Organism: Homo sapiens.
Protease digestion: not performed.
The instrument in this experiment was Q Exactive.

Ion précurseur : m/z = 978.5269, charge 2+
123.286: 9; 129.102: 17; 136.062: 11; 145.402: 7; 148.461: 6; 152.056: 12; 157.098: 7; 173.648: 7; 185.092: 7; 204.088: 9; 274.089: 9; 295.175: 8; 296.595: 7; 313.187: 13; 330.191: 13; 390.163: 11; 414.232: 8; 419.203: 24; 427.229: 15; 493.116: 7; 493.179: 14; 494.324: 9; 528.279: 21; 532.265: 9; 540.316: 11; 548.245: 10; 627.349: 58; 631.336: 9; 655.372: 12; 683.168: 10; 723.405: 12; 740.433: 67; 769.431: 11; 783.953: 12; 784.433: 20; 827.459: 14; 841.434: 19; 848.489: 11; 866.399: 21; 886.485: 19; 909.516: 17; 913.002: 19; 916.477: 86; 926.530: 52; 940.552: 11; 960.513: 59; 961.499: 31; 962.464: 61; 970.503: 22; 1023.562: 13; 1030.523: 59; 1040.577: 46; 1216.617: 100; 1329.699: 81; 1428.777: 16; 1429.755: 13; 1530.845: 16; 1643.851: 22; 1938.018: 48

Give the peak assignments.
a2: 157.098
b2: 185.092
b3-H2O: 295.175
b3: 313.187
y4: 390.163
b4: 427.229
b5: 528.279
internal PKNTV: 540.316
b6: 627.349
y6: 631.336
b7-NH3: 723.405
b7: 740.433
b15++: 783.953
b8: 827.459
y17++: 886.485
b9-NH3: 909.516
y9: 916.477
b9: 926.530
b10-NH3: 1023.562
y10: 1030.523
b10: 1040.577
y12: 1216.617
y13: 1329.699
y14: 1428.777
y16: 1643.851

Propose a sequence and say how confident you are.
- SPKNTVISVNPSTKLQEGG	near certain

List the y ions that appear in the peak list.
y4, y6, y9, y10, y12, y13, y14, y16 and y17.

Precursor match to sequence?
Theoretical m/z 978.5235; mass error +3.5 ppm.